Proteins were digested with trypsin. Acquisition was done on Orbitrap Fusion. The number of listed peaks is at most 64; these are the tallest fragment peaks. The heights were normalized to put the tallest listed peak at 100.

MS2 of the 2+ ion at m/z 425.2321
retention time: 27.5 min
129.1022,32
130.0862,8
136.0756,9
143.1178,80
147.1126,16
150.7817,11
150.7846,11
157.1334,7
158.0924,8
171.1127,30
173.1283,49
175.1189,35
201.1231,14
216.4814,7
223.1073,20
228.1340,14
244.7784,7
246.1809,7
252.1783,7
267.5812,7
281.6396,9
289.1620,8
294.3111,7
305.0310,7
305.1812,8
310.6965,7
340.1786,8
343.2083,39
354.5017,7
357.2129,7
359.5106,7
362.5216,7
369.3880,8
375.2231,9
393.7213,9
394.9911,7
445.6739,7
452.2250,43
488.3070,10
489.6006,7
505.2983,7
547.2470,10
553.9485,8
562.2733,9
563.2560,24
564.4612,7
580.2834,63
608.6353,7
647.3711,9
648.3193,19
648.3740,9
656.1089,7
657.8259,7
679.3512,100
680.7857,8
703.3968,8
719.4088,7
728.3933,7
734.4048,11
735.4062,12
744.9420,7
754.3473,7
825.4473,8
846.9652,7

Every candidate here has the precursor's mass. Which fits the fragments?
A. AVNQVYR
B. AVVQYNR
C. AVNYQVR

B = AVVQYNR. In terms of matched b and y ions, the counts are 4 for A, 7 for B and 4 for C.

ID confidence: very strong
Fragment matches:
m/z 136.08: Y immonium
m/z 143.12: a2
m/z 158.09: y1-NH3
m/z 171.11: b2
m/z 175.12: y1
m/z 228.13: int(VQ)
m/z 289.16: y2
m/z 340.18: y5^2
m/z 452.23: y3
m/z 562.27: y4-H2O
m/z 563.26: y4-NH3
m/z 580.28: y4
m/z 679.35: y5